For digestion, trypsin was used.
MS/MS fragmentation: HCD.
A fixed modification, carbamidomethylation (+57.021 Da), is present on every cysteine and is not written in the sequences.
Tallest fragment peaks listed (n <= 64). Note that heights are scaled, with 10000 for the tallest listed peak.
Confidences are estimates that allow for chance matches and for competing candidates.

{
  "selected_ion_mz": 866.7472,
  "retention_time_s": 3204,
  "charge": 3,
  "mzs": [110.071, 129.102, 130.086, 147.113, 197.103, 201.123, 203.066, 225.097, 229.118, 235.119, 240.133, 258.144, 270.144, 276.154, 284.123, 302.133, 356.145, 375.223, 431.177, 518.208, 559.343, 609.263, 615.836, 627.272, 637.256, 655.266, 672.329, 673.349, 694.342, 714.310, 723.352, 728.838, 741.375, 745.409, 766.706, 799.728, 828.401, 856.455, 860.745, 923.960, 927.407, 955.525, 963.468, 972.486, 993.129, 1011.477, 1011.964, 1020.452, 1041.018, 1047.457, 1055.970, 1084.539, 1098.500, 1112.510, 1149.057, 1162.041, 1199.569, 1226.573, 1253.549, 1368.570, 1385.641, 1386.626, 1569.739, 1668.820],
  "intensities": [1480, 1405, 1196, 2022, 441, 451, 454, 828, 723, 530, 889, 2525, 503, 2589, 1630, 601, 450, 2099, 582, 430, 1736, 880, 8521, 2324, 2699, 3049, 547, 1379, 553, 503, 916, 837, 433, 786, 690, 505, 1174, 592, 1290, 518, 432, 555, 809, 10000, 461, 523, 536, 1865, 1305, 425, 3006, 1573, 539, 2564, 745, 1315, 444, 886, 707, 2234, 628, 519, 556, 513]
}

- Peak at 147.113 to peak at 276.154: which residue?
  The step is 129.041; glutamate (E) has residue mass 129.043 and matches it.

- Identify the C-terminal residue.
  K, that is, lysine.

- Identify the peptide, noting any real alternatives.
  DSVESHPTWVDDTRIDADAIVEK
Estimated probability: 0.99

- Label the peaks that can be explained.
  110.071: imm. H, 129.102: y1-H2O, 130.086: y1-NH3, 147.113: y1, 197.103: internal SH-CO, 201.123: internal VE-CO, 203.066: b2, 225.097: internal SH, 229.118: internal VE, 235.119: internal HP, 258.144: y2-H2O, 276.154: y2, 284.123: b3-H2O, 302.133: b3, 375.223: y3, 431.177: b4, 518.208: b5, 559.343: y5, 615.836: y11 2+, 627.272: b11 2+, 637.256: b6-H2O, 655.266: b6, 673.349: y12 2+, 714.310: internal PTWVDD, 745.409: y7, 828.401: y22 3+, 860.745: prec-H2O 3+, 923.960: y16 2+, 927.407: b16 2+, 972.486: y17 2+, 1020.452: b18 2+, 1041.018: y18 2+, 1047.457: b19-NH3 2+, 1055.970: b19 2+, 1084.539: y19 2+, 1112.510: b20 2+, 1149.057: y20 2+, 1162.041: b21 2+, 1226.573: b22 2+, 1253.549: b11, 1368.570: b12